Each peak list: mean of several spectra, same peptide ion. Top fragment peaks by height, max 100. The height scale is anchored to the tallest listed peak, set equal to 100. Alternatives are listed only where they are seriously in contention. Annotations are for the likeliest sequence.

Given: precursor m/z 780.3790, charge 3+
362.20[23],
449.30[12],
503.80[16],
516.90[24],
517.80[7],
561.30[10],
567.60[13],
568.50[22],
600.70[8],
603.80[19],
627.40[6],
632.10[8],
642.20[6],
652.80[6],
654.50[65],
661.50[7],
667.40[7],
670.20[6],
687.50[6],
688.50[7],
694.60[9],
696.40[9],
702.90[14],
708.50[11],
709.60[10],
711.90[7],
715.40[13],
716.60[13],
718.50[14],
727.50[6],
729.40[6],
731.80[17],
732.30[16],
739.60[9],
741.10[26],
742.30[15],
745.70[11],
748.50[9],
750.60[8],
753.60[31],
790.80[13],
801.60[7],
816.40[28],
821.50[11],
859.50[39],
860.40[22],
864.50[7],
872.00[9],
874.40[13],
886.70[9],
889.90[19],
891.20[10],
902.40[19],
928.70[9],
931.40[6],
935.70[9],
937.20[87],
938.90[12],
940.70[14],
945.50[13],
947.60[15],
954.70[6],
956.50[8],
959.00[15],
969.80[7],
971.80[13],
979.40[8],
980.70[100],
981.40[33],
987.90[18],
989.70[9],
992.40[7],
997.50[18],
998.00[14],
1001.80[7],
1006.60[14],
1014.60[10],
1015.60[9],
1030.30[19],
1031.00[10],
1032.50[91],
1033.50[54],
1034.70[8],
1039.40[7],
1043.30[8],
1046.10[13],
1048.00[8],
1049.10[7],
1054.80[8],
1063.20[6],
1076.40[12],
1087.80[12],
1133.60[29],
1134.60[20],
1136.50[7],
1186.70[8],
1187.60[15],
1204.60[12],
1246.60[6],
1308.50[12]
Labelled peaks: 561.30 (y5+) | 708.50 (y6+ +F) | 821.50 (y7+ +L) | 935.70 (y8+ +N) | 1032.50 (y9+ +P) | 1133.60 (y10+ +T) | 567.60 (y10++) | 1204.60 (y11+ +A) | 667.40 (y12++ +E) | 741.10 (y13++ +F) | 790.80 (y14++ +V) | 989.70 (y18++) | 1039.40 (y19++ +V) | 362.20 (b3+ +M[+15.9949]DV) | 449.30 (b4+ +S) | 859.50 (b8+) | 1006.60 (b9+ +F) | 568.50 (b10++ +E) | 603.80 (b11++ +A) | 654.50 (b12++ +T) | 702.90 (b13++ +P) | 816.40 (b15++ +NL) | 889.90 (b16++ +F) | 940.70 (b17++ +T) | 1054.80 (b19++ +LD) | 1014.60 (y9-H2O+) | 937.20 (y17-H2O++) | 980.70 (y18-H2O++) | 860.40 (b8+ M+1) | 1015.60 (y9-H2O+ M+1) | 1033.50 (y9+ M+1) | 1134.60 (y10+ M+1)
Proposed peptide: M[+15.9949]DVSPDVVFEATPNLFTLDGR
P(correct): 99%
Molecular formula: C103H159N25O35S; Bond coverage: 15 of 20; Order not fixed by the main ion series: M1-D2, P5-V7, L18-D19, G20-R21

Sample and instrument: Species: Escherichia coli. Fragmentation method: CID. Fragments were measured at unit resolution, so match them within 0.5 m/z.